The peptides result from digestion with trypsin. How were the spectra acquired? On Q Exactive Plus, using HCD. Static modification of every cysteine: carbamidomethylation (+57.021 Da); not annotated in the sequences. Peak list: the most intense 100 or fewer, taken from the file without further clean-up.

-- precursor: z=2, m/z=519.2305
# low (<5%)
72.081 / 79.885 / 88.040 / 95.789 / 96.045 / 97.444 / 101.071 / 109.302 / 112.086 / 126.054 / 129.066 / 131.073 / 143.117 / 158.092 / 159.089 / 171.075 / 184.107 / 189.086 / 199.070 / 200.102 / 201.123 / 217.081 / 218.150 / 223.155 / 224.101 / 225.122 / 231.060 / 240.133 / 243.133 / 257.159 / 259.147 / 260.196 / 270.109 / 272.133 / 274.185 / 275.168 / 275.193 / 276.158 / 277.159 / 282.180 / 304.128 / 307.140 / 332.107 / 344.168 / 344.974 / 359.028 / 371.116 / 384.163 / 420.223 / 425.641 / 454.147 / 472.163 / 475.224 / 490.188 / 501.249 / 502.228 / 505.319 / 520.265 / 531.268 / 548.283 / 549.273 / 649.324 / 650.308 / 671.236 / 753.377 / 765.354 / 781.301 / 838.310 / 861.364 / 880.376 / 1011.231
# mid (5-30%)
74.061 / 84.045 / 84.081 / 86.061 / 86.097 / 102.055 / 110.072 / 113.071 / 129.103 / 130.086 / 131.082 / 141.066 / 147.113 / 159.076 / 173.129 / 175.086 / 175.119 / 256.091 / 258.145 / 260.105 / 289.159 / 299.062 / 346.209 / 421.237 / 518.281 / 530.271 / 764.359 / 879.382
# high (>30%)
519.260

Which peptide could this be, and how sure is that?
* GTDDTW[Oxidation]AQK, probability 90%

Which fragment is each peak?
a2 131.082 | y1 147.113 | y1-H2O 129.103 | b2 159.076 | immonium T 74.061 | y4-H2O 530.271 | b2-H2O 141.066 | immonium K-NH3 84.081 | y2-NH3 258.145 | y7 879.382 | y1-NH3 130.086 | y3 346.209 | immonium Q-NH3 84.045 | y6 764.359 | b3-H2O 256.091 | y5 649.324 | y2 275.168 | y2-H2O 257.159 | immonium D 88.040 | y2-NH3 isotope 259.147 | y7-H2O 861.364 | immonium W 159.089 | immonium Q 101.071 | int(TDD) 332.107 | b5-H2O 472.163 | y4 548.283 | b4-H2O 371.116

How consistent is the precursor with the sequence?
Calculation gives m/z 519.2304, hence an error of +0.3 ppm.

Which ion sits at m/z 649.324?
m/z 649.324 is identified as y5, representing the last 5 residues (TWAQK), charge 1+.

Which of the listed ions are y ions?
y1, y2, y3, y4, y5, y6 and y7.